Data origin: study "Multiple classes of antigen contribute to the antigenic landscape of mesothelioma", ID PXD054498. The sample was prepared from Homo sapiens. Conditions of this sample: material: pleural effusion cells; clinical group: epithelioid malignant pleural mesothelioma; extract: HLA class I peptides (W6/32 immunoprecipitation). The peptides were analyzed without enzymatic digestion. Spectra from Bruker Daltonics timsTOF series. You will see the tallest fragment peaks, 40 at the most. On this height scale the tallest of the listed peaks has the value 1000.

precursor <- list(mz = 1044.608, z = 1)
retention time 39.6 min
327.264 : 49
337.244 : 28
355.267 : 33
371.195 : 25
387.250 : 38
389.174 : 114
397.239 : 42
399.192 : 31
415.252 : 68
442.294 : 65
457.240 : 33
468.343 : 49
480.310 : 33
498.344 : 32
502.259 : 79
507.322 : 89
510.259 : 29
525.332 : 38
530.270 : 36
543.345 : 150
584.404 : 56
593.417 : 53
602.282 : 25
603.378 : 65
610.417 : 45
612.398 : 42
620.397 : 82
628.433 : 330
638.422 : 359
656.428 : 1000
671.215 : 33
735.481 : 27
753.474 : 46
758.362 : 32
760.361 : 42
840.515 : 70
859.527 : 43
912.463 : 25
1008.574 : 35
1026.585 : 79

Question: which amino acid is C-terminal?
The residue is tryptophan (W).

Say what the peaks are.
389.174 (y3+ +PSW), 502.259 (y4+ +L), 355.267 (b3+ +KII), 442.294 (b4+ +S), 543.345 (b5+ +T), 656.428 (b6+ +L), 753.474 (b7+ +P), 840.515 (b8+ +S), 525.332 (b5-H2O+), 638.422 (b6-H2O+), 735.481 (b7-H2O+), 327.264 (a3+), 628.433 (a6+), 1026.585 (precursor-H2O+), 415.252 (int IIST)

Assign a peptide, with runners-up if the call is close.
KIISTLPSW (almost certain, 99%)

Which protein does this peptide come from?
Death-associated protein kinase 1 (DAPK1, P53355), residues 968 to 976.

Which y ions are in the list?
y3 and y4.

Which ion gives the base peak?
The annotation at m/z 656.428 is b6+, which stands for the first 6 residues (KIISTL), charge 1+.